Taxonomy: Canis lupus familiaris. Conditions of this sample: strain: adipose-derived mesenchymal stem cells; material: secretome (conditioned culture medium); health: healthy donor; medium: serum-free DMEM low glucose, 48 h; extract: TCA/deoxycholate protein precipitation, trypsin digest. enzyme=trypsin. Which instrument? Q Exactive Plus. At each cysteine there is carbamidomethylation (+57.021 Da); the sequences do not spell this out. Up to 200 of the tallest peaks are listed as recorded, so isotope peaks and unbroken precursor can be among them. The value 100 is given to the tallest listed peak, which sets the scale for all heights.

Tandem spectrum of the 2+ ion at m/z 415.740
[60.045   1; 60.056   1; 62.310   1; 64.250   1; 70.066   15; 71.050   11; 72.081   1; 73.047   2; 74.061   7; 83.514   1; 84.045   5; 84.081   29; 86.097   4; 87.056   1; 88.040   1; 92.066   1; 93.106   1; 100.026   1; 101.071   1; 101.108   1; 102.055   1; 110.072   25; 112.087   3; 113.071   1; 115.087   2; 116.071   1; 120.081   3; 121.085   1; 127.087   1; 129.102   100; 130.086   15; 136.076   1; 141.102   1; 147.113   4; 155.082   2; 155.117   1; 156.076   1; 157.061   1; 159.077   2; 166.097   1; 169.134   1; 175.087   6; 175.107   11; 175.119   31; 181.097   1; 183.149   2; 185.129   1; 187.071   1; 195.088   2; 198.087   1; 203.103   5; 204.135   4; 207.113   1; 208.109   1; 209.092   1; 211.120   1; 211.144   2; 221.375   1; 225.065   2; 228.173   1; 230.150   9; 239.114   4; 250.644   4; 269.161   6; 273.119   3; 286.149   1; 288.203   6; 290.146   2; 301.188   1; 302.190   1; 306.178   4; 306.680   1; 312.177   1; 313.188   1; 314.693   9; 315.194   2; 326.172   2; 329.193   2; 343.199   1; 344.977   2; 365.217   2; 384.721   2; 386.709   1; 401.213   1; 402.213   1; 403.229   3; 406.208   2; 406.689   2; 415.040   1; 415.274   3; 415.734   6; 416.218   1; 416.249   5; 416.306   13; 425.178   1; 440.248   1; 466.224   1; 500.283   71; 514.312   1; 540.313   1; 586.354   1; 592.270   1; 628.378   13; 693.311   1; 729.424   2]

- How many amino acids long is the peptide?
  7 residues long.

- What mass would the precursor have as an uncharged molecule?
  The expression (m/z − 1.00728) × 2 evaluates to 829.465 Da.

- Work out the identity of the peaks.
  175.119  y1
290.146  y2
403.229  y3
500.283  y4
250.644  y4^2
628.378  y5
314.693  y5^2
729.424  y6
365.217  y6^2
203.103  b2
273.119  y2-17
306.178  y5-17^2
313.188  b3-18
74.061  a1
175.107  a2
183.149  internal PL-28
211.144  internal PL
230.150  internal TK
326.172  internal PLD
70.066  immonium P
84.081  immonium K-17
86.097  immonium L/I
88.040  immonium D
101.108  immonium K
112.087  immonium R-17
306.680  y5-17^2 13C
315.194  y5^2 13C

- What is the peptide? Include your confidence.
  TTKPLDR
Confidence: 99%